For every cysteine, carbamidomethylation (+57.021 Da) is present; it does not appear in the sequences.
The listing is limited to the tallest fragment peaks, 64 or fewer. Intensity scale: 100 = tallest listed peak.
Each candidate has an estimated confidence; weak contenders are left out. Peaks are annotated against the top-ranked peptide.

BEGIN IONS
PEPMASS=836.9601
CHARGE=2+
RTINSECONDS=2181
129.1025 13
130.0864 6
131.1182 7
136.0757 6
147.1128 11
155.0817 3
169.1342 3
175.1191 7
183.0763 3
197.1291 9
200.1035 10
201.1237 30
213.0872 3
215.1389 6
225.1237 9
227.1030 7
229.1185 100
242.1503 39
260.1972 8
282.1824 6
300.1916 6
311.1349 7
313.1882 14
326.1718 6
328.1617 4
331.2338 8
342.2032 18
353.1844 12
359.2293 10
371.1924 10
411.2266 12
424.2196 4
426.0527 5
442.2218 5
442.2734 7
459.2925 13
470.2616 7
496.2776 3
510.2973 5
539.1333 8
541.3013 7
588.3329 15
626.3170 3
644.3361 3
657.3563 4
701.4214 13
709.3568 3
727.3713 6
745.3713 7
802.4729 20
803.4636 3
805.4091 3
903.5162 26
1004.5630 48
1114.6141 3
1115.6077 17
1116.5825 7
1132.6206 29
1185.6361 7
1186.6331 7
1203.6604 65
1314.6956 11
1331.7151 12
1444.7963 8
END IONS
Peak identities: 129.10 y1-18; 130.09 y1-17; 147.11 y1; 197.13 internal TL-18; 200.10 internal QA; 201.12 a2; 215.14 internal TL; 229.12 b2; 242.15 internal LQ; 260.20 y2; 313.19 internal LQA; 328.16 internal QAQ; 331.23 y3; 342.20 b3; 353.18 internal ELQ-18; 371.19 internal ELQ; 459.29 y4; 470.26 b4; 541.30 b5; 588.33 y5; 657.36 y12-18^2; 701.42 y6; 802.47 y7; 903.52 y8; 1004.56 y9; 1114.61 y10-18; 1132.62 y10; 1186.63 y11-17; 1203.66 y11; 1314.70 y12-17; 1331.72 y12; 1444.80 y13
Interpretation: VELQAQTTTLEQAIK [99%]
Bond coverage: 13 of 14 | Protein match: Filensin (BFSP1, Q12934) | Residues: 240-254 | Taxon: Homo sapiens | Precursor neutral mass: 1671.906 Da | Order not fixed by the main ion series: V1-E2

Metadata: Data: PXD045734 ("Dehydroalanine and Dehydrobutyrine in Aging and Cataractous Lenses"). The specimen is from Homo sapiens. Sample details: material: lens fiber cells; extract: urea-insoluble fraction. The proteins underwent trypsin digestion. Instrument and fragmentation method: Q Exactive, HCD.